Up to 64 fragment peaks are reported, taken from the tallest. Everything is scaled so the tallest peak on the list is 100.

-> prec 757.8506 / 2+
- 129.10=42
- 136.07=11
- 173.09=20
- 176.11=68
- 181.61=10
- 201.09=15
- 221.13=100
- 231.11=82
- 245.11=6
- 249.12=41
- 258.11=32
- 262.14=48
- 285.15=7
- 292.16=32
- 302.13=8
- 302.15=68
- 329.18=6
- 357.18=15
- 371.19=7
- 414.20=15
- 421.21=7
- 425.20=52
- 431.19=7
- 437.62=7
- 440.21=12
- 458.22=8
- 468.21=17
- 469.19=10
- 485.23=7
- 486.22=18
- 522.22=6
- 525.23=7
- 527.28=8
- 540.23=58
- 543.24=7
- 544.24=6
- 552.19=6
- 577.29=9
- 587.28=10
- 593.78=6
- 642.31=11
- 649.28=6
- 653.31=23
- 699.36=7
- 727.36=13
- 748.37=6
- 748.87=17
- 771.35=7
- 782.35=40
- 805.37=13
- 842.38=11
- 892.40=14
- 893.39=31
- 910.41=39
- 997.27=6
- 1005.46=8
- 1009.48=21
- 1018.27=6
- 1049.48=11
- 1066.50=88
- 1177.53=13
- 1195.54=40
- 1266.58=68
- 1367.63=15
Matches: {"FTAEGVQEIDYKD": 0.99}
Mods: none
Chemical formula: C67H99N15O25
Monoisotopic mass: 1513.6937 Da
Precursor mass error: -4.6 ppm
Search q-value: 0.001
Observed mass: 1513.687 Da
Assignments: 262.14 [y2]; 425.20 [y3]; 540.23 [y4]; 653.31 [y5]; 782.35 [y6]; 910.41 [y7]; 1009.48 [y8]; 1066.50 [y9]; 1195.54 [y10]; 1266.58 [y11]; 1367.63 [y12]; 249.12 [b2]; 245.11 [y2-NH3]; 522.22 [y4-H2O]; 892.40 [y7-H2O]; 893.39 [y7-NH3]; 1049.48 [y9-NH3]; 1177.53 [y10-H2O]; 231.11 [b2-H2O]; 302.15 [b3-H2O]; 431.19 [b4-H2O]; 587.28 [b6-H2O]; 221.13 [a2]; 292.16 [a3]; 173.09 [int TA]; 201.09 [int AE]; 258.11 [int QE]; 285.15 [int GVQ]; 302.13 [int TAE]; 357.18 [int VQE]; 371.19 [int QEI]; 414.20 [int EGVQ]; 486.22 [int QEID]; 136.07 [imm. Y]

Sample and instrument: The protease used was trypsin. Mass spectrometer: Orbitrap Fusion Lumos. Fragmentation method: HCD.